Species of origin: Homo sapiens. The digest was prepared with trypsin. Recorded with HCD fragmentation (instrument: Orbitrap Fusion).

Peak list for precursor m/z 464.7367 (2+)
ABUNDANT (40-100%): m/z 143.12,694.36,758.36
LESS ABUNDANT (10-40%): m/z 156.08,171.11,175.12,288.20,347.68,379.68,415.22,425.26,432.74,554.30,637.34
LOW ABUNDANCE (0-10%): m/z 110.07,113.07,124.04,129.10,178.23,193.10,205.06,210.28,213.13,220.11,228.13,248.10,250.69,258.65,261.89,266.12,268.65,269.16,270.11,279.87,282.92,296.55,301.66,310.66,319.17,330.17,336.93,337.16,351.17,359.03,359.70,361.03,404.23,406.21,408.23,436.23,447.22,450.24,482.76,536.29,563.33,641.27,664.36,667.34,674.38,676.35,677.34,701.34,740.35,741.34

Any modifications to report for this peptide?
Yes: oxidation on M4.

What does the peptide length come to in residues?
Peptide length = 8 residues.

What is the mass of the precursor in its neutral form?
927.459 Da [(m/z − 1.00728) × 2].

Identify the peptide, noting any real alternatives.
GLGM[Oxidation]EHLR (prob. 0.99)

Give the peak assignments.
175.12 y1
288.20 y2
425.26 y3
554.30 y4
701.34 y5
351.17 y5++
758.36 y6
379.68 y6++
436.23 y7++
171.11 b2
228.13 b3
641.27 b6
408.23 y3-NH3
536.29 y4-H2O
268.65 y4-H2O++
637.34 y5-CH4SO
319.17 y5-CH4SO++
694.36 y6-CH4SO
740.35 y6-H2O
347.68 y6-CH4SO++
404.23 y7-CH4SO++
143.12 a2
432.74 precursor-CH4SO++
205.06 internal GM[Oxidation]
110.07 imm H

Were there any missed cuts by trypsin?
No, none.

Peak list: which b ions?
b2, b3 and b6.

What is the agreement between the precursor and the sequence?
Referenced to the computed m/z of 464.7371, the error is -0.8 ppm.

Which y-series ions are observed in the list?
y1, y2, y3, y4, y5, y6 and y7.